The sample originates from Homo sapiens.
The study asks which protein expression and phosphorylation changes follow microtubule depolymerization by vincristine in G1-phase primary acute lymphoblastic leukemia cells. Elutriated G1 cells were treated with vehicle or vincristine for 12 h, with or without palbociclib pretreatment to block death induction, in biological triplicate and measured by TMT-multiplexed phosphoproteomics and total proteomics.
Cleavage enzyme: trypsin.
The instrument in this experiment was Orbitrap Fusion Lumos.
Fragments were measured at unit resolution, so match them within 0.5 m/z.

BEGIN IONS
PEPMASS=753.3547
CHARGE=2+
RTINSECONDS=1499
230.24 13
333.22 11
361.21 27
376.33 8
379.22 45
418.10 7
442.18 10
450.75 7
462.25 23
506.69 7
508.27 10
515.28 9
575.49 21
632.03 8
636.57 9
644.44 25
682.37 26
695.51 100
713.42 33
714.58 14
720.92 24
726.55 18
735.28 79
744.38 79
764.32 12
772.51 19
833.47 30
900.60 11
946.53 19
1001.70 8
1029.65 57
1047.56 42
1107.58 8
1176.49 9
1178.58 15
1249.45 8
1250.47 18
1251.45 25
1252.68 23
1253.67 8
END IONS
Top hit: [TMT6plex]-MTIS[Phospho]QQEFGR
Assignment confidence: 0.99
Competing matches: none
Modifications: a TMT 6/10/11-plex tag on the N-terminus and phosphorylation on S4
Chemical formula: C58[13C]4H102N16[15N]O22PS
Share of listed intensity explained: 48%
Species: Homo sapiens
Residues whose order the peaks leave open: F8-R10
Peak assignments:
- 744.38: precursor-H2O++
- 1029.65: b7-H3PO4
- 379.22: y3
- 1047.56: y9-H3PO4
- 833.47: y7-H3PO4
- 361.21: b1
- 644.44: b4-H3PO4
- 462.25: b2
- 575.49: b3
- 772.51: b5-H3PO4
- 946.53: y8-H3PO4
- 764.32: y6
- 900.60: b6-H3PO4
- 333.22: a1
- 508.27: y4
- 1176.49: b8-H3PO4
- 450.75: b6-H3PO4++